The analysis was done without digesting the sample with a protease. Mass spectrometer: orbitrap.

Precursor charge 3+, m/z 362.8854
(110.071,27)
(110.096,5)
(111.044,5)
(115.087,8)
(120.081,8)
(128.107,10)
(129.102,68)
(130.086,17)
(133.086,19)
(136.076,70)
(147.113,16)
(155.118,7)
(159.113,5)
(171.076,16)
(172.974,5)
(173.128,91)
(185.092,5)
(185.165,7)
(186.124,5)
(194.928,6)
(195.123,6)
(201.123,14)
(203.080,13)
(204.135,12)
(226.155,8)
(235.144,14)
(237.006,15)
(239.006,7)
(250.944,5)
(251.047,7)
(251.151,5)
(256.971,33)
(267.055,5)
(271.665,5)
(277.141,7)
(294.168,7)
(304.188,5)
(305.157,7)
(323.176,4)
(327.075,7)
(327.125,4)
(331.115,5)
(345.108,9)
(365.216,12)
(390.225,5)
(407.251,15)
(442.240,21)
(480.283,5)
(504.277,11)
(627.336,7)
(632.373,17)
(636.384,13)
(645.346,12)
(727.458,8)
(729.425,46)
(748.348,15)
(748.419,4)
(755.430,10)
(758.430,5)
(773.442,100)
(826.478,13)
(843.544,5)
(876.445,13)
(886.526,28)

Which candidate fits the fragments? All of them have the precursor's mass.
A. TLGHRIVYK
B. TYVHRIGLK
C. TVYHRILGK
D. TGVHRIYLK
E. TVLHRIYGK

Option E: TVLHRIYGK.

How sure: confident
Labelled peaks:
mz,ion
110.071,Imm-H
129.102,y1-H2O
130.086,y1-NH3
136.076,Imm-Y
147.113,y1
173.128,a2
186.124,y2-H2O
201.123,b2
204.135,y2
251.151,int. LH
294.168,int. HR
304.188,b5(2+)
407.251,int. LHR
480.283,y4
636.384,y5
773.442,y6
886.526,y7